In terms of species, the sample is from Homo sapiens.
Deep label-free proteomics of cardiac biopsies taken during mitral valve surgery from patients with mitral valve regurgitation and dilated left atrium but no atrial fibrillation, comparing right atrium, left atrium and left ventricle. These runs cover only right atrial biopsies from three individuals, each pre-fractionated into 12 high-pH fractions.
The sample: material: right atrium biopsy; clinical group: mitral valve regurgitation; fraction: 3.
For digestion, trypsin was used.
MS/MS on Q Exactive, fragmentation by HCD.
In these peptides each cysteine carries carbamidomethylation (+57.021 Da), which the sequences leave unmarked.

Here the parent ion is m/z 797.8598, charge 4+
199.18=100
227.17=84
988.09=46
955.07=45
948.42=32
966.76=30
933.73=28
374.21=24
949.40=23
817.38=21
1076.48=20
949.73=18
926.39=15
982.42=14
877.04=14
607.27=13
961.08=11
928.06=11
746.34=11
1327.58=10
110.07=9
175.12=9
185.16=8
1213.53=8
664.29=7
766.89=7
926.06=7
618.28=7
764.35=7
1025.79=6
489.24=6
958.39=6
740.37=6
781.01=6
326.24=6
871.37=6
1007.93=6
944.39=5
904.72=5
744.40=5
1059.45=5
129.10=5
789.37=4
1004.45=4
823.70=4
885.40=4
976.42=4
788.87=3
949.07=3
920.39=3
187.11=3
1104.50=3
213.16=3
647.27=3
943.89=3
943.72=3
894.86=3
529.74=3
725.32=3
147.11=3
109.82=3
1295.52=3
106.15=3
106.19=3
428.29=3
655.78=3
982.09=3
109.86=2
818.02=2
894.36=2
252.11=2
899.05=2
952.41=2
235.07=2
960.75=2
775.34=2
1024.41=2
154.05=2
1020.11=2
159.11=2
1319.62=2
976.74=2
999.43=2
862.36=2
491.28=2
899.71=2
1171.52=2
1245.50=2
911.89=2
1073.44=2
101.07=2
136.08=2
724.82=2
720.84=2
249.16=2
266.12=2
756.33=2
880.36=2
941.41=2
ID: LLVSM(ox)CQGNRDENQSINHQMAQEDAQR
Estimated confidence: 99%
Chemical formula: C125H206N44O48S3
Monoisotopic mass: 3187.4193 Da
Error: -2.9 ppm
Explained intensity: 65%
Observed mass: 3187.410 Da
Stretches of unproven order: G8-E12, N13-Q14, S15-I16, A25-Q26
Peak annotations:
101.07  immonium Q
110.07  immonium H
159.11  int. VS-CO
175.12  y1
185.16  int. LV-CO
187.11  int. VS
199.18  a2
213.16  int. LV
227.17  b2
235.07  int. SM(ox)
252.11  int. NH
266.12  int. HQ
326.24  b3
374.21  y3
489.24  y4
529.74  y9-H2O^2+
607.27  y10^2+
618.28  y5
655.78  y11-NH3^2+
664.29  y11^2+
746.34  y6
764.35  y13^2+
781.01  y20^3+
817.38  y7
823.70  y21^3+
877.04  y22^3+
885.40  y15^2+
926.06  y23^3+
926.39  y23^3+ isotope
941.41  y16-NH3^2+
948.42  y8
955.07  y24^3+
988.09  y25^3+
1025.79  y26^3+
1059.45  y9-NH3
1076.48  y9
1213.53  y10
1327.58  y11